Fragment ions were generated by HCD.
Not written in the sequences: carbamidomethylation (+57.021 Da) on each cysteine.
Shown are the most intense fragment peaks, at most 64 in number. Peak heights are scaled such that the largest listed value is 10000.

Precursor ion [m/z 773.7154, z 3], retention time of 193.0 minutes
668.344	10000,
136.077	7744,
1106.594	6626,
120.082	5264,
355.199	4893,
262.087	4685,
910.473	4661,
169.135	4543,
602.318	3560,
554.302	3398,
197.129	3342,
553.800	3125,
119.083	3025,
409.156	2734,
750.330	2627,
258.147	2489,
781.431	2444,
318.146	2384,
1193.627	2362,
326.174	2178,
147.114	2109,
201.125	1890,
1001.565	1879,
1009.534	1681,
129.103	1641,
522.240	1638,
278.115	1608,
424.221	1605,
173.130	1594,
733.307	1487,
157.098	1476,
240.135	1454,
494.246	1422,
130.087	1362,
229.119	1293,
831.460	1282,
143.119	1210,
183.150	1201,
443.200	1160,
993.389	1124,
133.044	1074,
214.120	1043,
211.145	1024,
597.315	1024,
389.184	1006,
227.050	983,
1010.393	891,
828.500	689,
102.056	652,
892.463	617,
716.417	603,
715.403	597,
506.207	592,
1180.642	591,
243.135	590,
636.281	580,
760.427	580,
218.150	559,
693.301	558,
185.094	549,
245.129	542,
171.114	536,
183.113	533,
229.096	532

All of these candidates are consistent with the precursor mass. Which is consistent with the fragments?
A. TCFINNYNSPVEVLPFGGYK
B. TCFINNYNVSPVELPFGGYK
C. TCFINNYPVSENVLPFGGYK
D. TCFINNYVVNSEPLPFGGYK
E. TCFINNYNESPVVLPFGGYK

Choice B, TCFINNYNVSPVELPFGGYK. b and y ions matched in the spectrum: 10 for A, 15 for B, 9 for C, 9 for D and 9 for E.

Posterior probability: 99%
Assigned peaks:
147.114  y1
424.221  y4
668.344  y6
781.431  y7
910.473  y8
1009.534  y9
1106.594  y10
553.800  y10^2
1193.627  y11
597.315  y11^2
262.087  b2
409.156  b3
522.240  b4
636.281  b5
750.330  b6
129.103  y1-H2O
130.087  y1-NH3
892.463  y8-H2O
733.307  b6-NH3
494.246  a4
157.098  int SP-CO
169.135  int PV-CO
183.150  int LP-CO
185.094  int SP
197.129  int PV
201.125  int VE-CO
211.145  int LP
214.120  int NV
229.096  int NN
229.119  int VE
243.135  int EL
245.129  int PF
278.115  int NY
326.174  int PVE
102.056  imm. E
120.082  imm. F
133.044  imm. C(cam)
136.077  imm. Y
554.302  y10^2 iso1